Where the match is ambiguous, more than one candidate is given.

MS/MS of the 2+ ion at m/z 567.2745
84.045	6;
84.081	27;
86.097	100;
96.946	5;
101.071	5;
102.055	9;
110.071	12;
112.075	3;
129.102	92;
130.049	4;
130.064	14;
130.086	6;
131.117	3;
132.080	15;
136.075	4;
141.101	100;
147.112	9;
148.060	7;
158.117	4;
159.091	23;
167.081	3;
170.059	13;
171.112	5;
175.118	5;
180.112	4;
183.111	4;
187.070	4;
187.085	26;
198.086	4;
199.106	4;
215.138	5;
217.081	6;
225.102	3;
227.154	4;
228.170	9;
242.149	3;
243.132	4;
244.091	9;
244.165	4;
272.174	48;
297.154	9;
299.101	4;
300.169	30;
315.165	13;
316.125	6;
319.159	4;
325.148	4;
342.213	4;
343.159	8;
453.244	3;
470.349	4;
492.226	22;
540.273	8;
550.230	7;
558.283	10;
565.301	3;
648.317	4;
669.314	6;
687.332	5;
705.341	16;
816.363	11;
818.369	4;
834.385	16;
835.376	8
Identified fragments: y1+ (148.060), y4+ (492.226), y6+ (648.317), y7+ (705.341), y8+ (834.385), b2+ (300.169), y1-H2O+ (130.049), y7-H2O+ (687.332), y8-H2O+ (816.363), a2+ (272.174), EGG internal (244.091), GGVK internal (342.213), EGGV internal (343.159), Imm-E-H2O (84.045), Imm-K-NH3 (84.081), Imm-L/I (86.097), Imm-E (102.055), Imm-W (159.091)
First choice: LWEGGVKSEE
Probability: 0.98
Modified residues: none
Formula: C50H76N12O18
Theoretical neutral mass: 1132.5401 Da
Share of listed intensity explained: 42%
Bond coverage: 5 of 9
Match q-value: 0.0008
From protein: Uncharacterized protein (NITMOv2_3628, A0A0K2GGD6)
Protein positions: 357-366
Taxon: Nitrospira moscoviensis
Observed mass: 1132.534 Da

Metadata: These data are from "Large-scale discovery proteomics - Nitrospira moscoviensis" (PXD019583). The origin of the sample is Nitrospira moscoviensis. Sample conditions: run type: fraction series; strain: M-1; genome: NZ_CP011801.1; material: cells; medium: NOB mineral salts medium with nitrite; setting: membrane bioreactor, steady state; extract: soluble protein fraction, high pH reversed-phase fractionated; fraction: high pH fraction 2. The protease used was trypsin. Instrument used: Q Exactive.